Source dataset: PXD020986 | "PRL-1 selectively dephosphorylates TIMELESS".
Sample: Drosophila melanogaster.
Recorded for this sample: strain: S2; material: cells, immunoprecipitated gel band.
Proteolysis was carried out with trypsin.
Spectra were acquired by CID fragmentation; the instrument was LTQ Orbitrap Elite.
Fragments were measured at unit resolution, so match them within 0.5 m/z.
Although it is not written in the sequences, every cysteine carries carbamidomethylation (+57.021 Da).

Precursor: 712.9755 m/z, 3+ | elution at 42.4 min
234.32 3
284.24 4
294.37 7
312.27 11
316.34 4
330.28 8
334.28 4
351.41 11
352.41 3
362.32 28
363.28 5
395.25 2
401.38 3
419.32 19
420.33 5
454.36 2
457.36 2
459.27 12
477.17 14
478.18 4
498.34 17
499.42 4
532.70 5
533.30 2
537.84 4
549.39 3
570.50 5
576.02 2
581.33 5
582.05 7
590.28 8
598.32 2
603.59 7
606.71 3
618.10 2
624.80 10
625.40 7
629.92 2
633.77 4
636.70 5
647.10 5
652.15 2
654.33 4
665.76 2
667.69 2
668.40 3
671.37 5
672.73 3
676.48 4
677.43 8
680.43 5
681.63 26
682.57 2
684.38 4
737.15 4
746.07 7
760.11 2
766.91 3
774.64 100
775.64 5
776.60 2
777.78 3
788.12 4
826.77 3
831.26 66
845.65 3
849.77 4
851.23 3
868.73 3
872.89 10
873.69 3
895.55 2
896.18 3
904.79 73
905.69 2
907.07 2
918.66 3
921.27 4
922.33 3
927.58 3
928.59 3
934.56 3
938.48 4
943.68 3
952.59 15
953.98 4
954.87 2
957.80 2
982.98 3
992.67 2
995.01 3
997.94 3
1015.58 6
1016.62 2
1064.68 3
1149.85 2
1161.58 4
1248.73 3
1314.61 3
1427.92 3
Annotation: 1161.58 y9; 581.33 y9++; 624.80 y10++ +S; 681.63 y11++ +I; 774.64 y13++ +GE; 831.26 y14++ +L; 904.79 y15++ +M[Oxidation]; 953.98 y16++ +V; 330.28 b3 +[Formyl]-DSV; 477.17 b4 +M[Oxidation]; 590.28 b5 +L; 952.59 b16++; 312.27 b3-H2O; 459.27 b4-H2O; 478.18 b4 isotope
Peptide candidates:
1) [Formyl]-DSVM[Oxidation]LGEISPHHDYYDSK	70%
2) DS[Formyl]VM[Oxidation]LGEISPHHDYYDSK	15%
From protein: Period circadian protein (per, P07663) | Residues: 588-605 | Precursor neutral mass: 2135.905 Da